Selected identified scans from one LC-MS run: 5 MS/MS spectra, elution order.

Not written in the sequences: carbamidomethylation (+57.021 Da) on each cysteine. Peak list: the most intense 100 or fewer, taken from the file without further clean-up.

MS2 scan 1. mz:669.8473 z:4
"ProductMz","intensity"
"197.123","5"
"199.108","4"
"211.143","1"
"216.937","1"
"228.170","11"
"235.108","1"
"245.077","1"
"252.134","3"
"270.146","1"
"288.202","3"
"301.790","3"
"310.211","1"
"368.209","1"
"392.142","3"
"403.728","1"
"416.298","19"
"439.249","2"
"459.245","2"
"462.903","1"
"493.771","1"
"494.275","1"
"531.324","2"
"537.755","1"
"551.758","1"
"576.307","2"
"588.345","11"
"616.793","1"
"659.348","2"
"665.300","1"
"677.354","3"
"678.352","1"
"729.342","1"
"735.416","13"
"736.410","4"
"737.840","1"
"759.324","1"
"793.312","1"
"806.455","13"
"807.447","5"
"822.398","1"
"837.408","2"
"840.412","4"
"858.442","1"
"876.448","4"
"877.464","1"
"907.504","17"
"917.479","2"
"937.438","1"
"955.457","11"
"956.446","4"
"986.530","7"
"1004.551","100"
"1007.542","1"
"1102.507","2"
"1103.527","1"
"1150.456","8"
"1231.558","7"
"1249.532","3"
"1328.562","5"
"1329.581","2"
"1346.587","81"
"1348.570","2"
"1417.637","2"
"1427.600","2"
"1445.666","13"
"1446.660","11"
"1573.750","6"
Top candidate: VKPVIEHTYDFEDVPTAFGDLRK (confidence 90%)
Matched peaks:
internal-PT 199.11
b2-NH3 211.14
b2 228.17
internal-ED 245.08
internal-PTA-H2O 252.13
internal-PTA 270.15
internal-PVI 310.21
y6 2+ 368.21
internal-DFE 392.14
y7 2+ 403.73
y3 416.30
y9-H2O 2+ 493.77
y4 531.32
y5 588.35
y6 735.42
y7 806.46
y8 907.50
y9 1004.55
b13 1573.75

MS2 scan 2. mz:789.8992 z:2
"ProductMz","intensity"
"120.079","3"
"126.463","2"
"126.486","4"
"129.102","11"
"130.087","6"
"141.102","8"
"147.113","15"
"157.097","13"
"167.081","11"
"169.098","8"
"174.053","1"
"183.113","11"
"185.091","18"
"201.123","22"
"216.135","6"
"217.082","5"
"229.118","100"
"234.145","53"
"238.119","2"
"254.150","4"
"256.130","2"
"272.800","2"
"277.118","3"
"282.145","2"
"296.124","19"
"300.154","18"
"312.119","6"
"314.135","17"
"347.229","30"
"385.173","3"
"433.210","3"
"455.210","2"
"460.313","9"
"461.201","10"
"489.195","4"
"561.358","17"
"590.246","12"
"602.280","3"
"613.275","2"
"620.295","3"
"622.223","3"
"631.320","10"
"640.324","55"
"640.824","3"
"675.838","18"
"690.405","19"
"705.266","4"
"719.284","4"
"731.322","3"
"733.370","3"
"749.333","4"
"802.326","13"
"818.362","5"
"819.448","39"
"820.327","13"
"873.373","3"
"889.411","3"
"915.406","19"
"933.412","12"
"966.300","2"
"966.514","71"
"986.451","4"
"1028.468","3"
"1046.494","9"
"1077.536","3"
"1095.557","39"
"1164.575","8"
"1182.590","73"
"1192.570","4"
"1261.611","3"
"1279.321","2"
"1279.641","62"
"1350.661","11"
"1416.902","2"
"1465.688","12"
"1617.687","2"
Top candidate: LDAPSEFEETIISK (confidence 99%)
Matched peaks:
immonium F 120.08
y1-H2O 129.10
y1-NH3 130.09
internal-AP-CO 141.10
y1 147.11
internal-PS-CO 157.10
internal-PS-H2O 167.08
internal-AP 169.10
internal-PS 185.09
a2 201.12
y2-H2O 216.14
internal-SE 217.08
b2 229.12
y2 234.15
internal-APS-H2O 238.12
internal-APS 256.13
internal-EF 277.12
b3-H2O 282.15
internal-PSE-H2O 296.12
b3 300.15
internal-PSE 314.14
y3 347.23
internal-APSE 385.17
y4 460.31
internal-PSEF 461.20
y5 561.36
internal-PSEFE 590.25
b6 613.28
y11-H2O 2+ 631.32
y11 2+ 640.32
y11 2+ 13C 640.82
y12 2+ 675.84
y6 690.41
internal-PSEFEE 719.28
y7 819.45
y8 966.51
y9-H2O 1077.54
y9 1095.56
y10-H2O 1164.58
y10 1182.59
y11 1279.64
y12 1350.66
y13 1465.69

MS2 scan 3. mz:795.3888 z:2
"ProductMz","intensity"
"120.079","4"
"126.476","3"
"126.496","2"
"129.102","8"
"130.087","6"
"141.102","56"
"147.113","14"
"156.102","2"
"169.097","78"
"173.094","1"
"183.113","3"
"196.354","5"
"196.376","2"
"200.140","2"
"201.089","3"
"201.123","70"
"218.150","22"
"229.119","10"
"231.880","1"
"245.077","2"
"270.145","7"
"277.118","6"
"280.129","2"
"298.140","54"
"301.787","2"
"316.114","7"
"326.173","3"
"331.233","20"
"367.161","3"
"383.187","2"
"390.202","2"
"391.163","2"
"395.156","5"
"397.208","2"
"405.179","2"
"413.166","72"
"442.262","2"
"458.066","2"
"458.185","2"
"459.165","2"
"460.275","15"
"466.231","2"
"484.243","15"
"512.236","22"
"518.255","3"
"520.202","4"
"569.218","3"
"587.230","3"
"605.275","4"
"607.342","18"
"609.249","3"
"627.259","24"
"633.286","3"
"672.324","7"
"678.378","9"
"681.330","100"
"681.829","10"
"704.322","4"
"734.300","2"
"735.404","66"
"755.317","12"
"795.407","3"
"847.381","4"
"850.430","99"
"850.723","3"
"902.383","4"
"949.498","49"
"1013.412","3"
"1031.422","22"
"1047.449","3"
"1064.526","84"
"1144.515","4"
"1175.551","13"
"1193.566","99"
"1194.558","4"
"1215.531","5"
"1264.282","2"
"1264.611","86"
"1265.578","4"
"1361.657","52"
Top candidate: DIPAEDVDGAFELAK (confidence 99%)
Matched peaks:
immonium F 120.08
y1-H2O 129.10
y1-NH3 130.09
internal-PA-CO 141.10
y1 147.11
internal-PA 169.10
y2-H2O 200.14
a2 201.12
y2 218.15
b2 229.12
internal-ED 245.08
internal-FE 277.12
internal-PAE-H2O 280.13
internal-PAE 298.14
internal-AED 316.11
b3 326.17
y3 331.23
internal-FEL 390.20
internal-DGAF 391.16
b4 397.21
internal-GAFE 405.18
internal-PAED 413.17
y4-H2O 442.26
y4 460.28
internal-PAEDV 512.24
y5 607.34
internal-PAEDVD 627.26
y13-H2O 2+ 672.32
y6 678.38
y13 2+ 681.33
y13 2+ 13C 681.83
y7 735.40
y8 850.43
y9 949.50
y10 1064.53
y11-H2O 1175.55
y11 1193.57
y12 1264.61
y13 1361.66

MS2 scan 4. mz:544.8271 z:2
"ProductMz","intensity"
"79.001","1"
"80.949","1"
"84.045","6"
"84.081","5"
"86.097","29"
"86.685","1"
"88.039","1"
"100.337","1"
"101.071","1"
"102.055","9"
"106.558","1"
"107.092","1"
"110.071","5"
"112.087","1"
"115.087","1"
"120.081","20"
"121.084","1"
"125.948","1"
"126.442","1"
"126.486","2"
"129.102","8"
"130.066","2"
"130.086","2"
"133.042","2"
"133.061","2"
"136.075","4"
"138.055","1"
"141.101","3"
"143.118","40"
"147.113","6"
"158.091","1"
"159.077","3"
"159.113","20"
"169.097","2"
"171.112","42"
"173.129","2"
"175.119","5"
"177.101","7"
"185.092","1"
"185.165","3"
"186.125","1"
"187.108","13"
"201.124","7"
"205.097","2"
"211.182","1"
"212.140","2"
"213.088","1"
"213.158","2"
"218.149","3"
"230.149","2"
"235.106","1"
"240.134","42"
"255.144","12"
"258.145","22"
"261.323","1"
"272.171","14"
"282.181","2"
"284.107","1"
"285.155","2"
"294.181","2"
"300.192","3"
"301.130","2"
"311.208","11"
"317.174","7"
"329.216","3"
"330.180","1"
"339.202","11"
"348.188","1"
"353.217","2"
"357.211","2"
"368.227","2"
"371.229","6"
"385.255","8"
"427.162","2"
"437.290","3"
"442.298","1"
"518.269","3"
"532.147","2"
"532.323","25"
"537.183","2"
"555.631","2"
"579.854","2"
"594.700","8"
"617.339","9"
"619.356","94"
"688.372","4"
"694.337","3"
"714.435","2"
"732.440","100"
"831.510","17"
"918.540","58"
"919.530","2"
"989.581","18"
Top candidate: VASVLSFLPR (confidence 99%)
Matched peaks:
immonium L/I 86.10
immonium R-NH3 112.09
immonium F 120.08
immonium F 13C 121.08
a2 143.12
y1-NH3 158.09
internal-AS 159.08
internal-SV-CO 159.11
internal-SV-H2O 169.10
b2 171.11
internal-LS-CO 173.13
y1 175.12
internal-VL-CO 185.17
internal-SV 187.11
internal-LS 201.12
internal-VL 213.16
a3 230.15
internal-SF 235.11
b3-H2O 240.13
y2-NH3 255.14
b3 258.15
y2 272.17
internal-SVL-H2O 282.18
internal-SVL 300.19
a4 329.22
b4-H2O 339.20
b4 357.21
y3-NH3 368.23
internal-ASVL 371.23
y3 385.26
y4 532.32
y5 619.36
y6-H2O 714.44
y6 732.44
y7 831.51
y8 918.54
y9 989.58

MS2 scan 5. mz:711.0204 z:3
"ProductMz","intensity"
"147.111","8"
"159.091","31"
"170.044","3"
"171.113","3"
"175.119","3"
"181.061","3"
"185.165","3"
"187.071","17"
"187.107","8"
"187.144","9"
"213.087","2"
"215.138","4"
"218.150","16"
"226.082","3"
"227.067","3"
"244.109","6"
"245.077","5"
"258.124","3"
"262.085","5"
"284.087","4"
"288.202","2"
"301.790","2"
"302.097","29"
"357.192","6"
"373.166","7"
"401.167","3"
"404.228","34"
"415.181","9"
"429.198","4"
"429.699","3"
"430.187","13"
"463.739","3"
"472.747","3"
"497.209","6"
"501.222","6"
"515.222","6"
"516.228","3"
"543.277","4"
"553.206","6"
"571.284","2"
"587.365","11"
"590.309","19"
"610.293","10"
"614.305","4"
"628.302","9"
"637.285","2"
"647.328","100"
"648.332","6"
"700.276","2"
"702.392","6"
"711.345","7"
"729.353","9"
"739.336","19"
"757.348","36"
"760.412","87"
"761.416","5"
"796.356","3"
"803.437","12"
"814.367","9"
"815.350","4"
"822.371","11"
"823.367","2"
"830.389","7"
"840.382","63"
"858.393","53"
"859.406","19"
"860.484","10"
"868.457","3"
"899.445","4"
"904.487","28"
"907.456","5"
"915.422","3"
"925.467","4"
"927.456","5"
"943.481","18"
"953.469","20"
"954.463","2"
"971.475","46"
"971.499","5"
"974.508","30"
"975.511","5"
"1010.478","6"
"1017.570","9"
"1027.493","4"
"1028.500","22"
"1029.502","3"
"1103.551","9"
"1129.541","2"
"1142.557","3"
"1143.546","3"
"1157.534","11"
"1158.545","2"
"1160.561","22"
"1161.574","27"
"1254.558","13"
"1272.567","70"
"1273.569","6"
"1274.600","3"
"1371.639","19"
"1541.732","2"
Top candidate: ENDRLETIGEDVLGWWAK (confidence 99%)
Matched peaks:
y1 147.11
immonium W 159.09
internal-IG 171.11
internal-GE 187.07
internal-TI-CO 187.14
internal-TI 215.14
y2 218.15
b2-H2O 226.08
b2-NH3 227.07
internal-GW 244.11
internal-ED 245.08
internal-WA 258.12
internal-GED-H2O 284.09
internal-GED 302.10
internal-LGW 357.19
internal-WW 373.17
internal-GEDV 401.17
y3 404.23
internal-IGED 415.18
internal-GWW 430.19
b4-H2O 497.21
internal-GWWA 501.22
b4 515.22
b4 13C 516.23
y9-H2O 2+ 543.28
y4 590.31
b5-H2O 610.29
b5 628.30
y5 647.33
y5 13C 648.33
a6 729.35
b6-H2O 739.34
b6 757.35
y6 760.41
y6 13C 761.42
b7-H2O 840.38
b7 858.39
a8 943.48
b8-H2O 953.47
b8 971.48
y8 974.51
y8 13C 975.51
b9-H2O 1010.48
b9 1028.50
b9 13C 1029.50
y9 1103.55
a10 1129.54
y10-H2O 1142.56
y10-NH3 1143.55
b10 1157.53
b10 13C 1158.55
y10 1160.56
y10 13C 1161.57
b11-H2O 1254.56
b11 1272.57
b11 13C 1273.57
b12 1371.64
b14 1541.73
Apparently also in the isolation window: NM[Oxidation]AGYFDGDQLTTDWLLR (3+), giving y1 175.12, b2 262.09, y2 288.20, b5 553.21, y4 587.37, b6 700.28, y5 702.39, y6 803.44, y7 904.49, y8 1017.57

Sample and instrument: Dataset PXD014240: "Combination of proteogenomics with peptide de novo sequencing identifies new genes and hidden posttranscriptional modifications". The sample analysed here came from Sordaria macrospora. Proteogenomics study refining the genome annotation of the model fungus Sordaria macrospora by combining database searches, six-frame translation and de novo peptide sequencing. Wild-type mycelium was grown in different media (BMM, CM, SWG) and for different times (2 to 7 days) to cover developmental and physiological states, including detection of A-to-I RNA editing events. Experimental condition: strain: R19027 (wild type); genotype: wild type; genome: PRJNA391581; material: mycelium; time: 7 days; medium: BMM liquid medium; method: trypsin digestion, pH 8. Digestion: trypsin.